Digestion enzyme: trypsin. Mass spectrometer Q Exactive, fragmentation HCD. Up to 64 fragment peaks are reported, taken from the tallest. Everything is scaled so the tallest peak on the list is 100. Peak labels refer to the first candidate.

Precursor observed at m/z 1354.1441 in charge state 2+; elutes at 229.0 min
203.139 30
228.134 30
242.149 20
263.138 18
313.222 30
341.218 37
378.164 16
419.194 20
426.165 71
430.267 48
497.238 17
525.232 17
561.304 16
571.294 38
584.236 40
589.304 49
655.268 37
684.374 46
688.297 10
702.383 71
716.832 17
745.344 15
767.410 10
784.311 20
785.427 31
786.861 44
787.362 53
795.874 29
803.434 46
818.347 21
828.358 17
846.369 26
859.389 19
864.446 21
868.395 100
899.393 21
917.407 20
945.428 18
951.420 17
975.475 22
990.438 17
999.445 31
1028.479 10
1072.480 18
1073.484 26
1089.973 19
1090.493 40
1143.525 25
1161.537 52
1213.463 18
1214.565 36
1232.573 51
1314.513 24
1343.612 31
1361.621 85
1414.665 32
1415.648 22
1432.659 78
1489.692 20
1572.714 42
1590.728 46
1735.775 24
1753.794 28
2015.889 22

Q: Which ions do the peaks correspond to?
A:
- 203.139: y2
- 430.267: y5
- 419.194: b4
- 589.304: b6
- 702.383: b7
- 803.434: b8
- 975.475: b10
- 1090.493: b11
- 1161.537: b12
- 1232.573: b13
- 1361.621: b14
- 1432.659: b15
- 1489.692: b16
- 1590.728: b17
- 1753.794: b18
- 2015.889: b20
- 571.294: b6-H2O
- 684.374: b7-H2O
- 785.427: b8-H2O
- 1072.480: b11-H2O
- 1143.525: b12-H2O
- 1214.565: b13-H2O
- 1343.612: b14-H2O
- 1414.665: b15-H2O
- 1572.714: b17-H2O
- 1735.775: b18-H2O
- 561.304: a6
- 228.134: internal-VGA
- 242.149: internal-GAL
- 263.138: internal-YV
- 341.218: internal-VGAL
- 378.164: internal-DYV
- 426.165: internal-YFD
- 525.232: internal-FDYV

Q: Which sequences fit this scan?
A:
1. TVAM[Oxidation]GLLTGDDAAEAGTYFDYVVGALA (prob. 0.99)

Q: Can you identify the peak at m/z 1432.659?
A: m/z 1432.659 is labelled b15, which refers to the first 15 residues (TVAMGLLTGDDAAEA), charge 1+.

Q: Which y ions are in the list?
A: y2 and y5.

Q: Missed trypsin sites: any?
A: The peptide contains none.